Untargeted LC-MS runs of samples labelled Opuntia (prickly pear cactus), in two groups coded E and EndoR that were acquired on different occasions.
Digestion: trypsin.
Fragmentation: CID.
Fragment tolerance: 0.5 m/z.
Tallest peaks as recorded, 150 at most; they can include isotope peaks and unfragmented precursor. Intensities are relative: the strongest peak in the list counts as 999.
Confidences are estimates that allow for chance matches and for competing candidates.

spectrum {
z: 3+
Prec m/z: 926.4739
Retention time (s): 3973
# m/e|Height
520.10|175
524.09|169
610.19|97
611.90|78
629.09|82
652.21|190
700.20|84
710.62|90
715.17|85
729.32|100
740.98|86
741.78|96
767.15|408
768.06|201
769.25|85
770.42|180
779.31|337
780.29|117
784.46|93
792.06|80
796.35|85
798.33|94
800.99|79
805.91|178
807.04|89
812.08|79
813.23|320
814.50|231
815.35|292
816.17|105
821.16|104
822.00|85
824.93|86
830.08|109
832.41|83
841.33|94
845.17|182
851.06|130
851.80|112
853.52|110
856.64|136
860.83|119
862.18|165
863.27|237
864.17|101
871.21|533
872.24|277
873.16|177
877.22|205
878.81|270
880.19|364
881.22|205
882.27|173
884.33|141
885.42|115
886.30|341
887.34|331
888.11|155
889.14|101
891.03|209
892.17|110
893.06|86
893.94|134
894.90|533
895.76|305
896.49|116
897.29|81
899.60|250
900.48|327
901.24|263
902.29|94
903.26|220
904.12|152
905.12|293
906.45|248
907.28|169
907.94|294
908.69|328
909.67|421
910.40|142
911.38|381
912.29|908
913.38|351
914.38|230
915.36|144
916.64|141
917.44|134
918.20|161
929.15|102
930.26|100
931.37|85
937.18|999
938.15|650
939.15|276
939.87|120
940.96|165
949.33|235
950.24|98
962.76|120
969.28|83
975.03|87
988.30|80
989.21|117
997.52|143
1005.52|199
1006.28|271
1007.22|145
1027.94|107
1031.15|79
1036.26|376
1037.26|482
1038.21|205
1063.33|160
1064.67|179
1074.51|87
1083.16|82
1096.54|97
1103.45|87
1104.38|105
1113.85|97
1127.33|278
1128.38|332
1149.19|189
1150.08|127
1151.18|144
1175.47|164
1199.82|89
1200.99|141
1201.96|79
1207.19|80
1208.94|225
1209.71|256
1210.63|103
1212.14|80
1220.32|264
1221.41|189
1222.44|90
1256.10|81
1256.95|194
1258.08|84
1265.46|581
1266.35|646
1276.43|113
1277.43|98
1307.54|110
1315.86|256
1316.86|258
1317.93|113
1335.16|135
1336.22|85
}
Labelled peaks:
mz,ion
524.09,y4
652.21,y5 +Q
767.15,y6 +D
880.19,y7 +L
937.18,y8 +G
1036.26,y9 +V
1220.32,y11 +AL
796.35,y15^2
1096.54,y20^2
715.17,b6
830.08,b7 +D
929.15,b8 +V
779.31,b14^2
871.21,b16^2 +AL
949.33,b18^2 +VG
1063.33,b20^2 +LD
1127.33,b21^2 +Q
1208.94,b22^2 +Y
1265.46,b23^2 +I
812.08,b7-H2O
768.06,y6 13C
881.22,y7 13C
938.15,y8 13C
1221.41,y11 13C
Hits:
- KQETVEDVPC[Carbamidomethyl]GNTVALVGLDQYITK | 0.99
Chemical formula: C120H197N31O42S
Explained intensity: 24%
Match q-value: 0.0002
Neutral mass: 2776.400 Da
Order not shown by the fragments: K1-V5, P9-C10, G11-V14, A15-L16, T24-K25